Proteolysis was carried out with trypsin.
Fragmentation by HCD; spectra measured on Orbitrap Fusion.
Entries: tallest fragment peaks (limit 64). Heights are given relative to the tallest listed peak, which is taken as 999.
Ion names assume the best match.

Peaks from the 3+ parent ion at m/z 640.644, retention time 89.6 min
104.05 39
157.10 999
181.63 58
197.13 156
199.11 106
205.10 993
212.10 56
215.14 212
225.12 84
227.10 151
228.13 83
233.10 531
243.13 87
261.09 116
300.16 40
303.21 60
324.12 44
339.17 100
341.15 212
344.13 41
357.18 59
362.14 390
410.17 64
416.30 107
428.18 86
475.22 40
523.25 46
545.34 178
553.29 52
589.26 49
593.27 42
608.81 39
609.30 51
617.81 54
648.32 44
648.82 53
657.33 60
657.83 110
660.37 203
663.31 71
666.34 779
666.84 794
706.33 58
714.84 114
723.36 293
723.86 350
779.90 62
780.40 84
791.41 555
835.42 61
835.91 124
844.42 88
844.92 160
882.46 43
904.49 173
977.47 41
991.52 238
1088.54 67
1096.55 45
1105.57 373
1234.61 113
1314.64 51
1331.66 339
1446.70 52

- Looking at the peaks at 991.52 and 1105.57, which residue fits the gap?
  The distance between the peaks is 114.05, which fits the residue mass of asparagine (N), 114.04.

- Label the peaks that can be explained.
  303.21	y2 +RK
416.30	y3 +L
545.34	y4 +E
660.37	y5 +D
791.41	y6 +M
904.49	y7 +I
991.52	y8 +S
1105.57	y9 +N
553.29	y9^2
1234.61	y10 +E
617.81	y10^2
1331.66	y11 +P
666.34	y11^2
723.36	y12^2 +N
779.90	y13^2 +I
844.42	y14^2 +E
233.10	b2 +TM
362.14	b3 +E
475.22	b4 +I
589.26	b5 +N
1088.54	y9-NH3
608.81	y10-H2O^2
1314.64	y11-NH3
657.33	y11-H2O^2
657.83	y11-NH3^2
714.84	y12-NH3^2
835.42	y14-H2O^2
344.13	b3-H2O
205.10	a2
199.11	PE-CO internal
212.10	NP internal
215.14	EI-CO internal
225.12	EI-H2O internal
227.10	PE internal
228.13	IN internal
243.13	EI internal
261.09	ME internal
339.17	EIN-H2O internal
341.15	NPE internal
357.18	EIN internal
428.18	PENS internal
104.05	M immonium
609.30	y10-H2O^2 M+1
666.84	y11^2 M+1
723.86	y12^2 M+1
780.40	y13^2 M+1
844.92	y14^2 M+1

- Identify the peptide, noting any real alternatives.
  TMEINPENSIMDELRK
Chance of being right: 99%

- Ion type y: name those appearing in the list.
  y2, y3, y4, y5, y6, y7, y8, y9, y10, y11, y12, y13 and y14.

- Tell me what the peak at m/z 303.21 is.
  m/z: 303.21 | Ion: y2 | Description: the last 2 residues (RK), charge 1+

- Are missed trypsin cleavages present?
  Yes, 1: after R15.